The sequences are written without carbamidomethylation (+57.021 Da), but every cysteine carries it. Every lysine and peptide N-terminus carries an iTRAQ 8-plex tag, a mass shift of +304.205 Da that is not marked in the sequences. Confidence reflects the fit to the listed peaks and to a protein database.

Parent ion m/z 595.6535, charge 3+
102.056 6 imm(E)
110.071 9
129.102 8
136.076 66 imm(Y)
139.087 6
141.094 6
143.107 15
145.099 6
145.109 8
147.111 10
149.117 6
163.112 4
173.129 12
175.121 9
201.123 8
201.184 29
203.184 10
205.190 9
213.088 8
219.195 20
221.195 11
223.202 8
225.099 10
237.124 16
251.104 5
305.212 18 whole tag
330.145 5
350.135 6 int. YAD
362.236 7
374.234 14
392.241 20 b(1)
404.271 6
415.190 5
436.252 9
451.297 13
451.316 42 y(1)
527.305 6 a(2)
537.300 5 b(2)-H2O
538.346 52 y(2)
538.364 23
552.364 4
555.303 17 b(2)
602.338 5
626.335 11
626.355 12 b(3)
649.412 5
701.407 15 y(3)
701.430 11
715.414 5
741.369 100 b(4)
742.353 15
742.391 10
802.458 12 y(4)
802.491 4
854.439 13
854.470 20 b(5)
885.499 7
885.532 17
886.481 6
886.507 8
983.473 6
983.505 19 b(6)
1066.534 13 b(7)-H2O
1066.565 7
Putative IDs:
  SYADLETYSK, probability 99%
Formula: C66[13C]14H125N17[15N]2O26; Error: -3.7 ppm; Explained intensity: 49%; Backbone bonds with an ion: 9 of 9; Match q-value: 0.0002; Protein: VWFA domain-containing protein (COL6A6, A0ABI7ZNB0); Residues: 394-403; Order taken from the database: none

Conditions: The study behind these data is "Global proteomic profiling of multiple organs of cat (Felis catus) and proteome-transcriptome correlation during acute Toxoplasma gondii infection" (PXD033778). Species sampled: Felis catus. Peptides were produced with trypsin as the protease. For these measurements the instrument was TripleTOF 5600.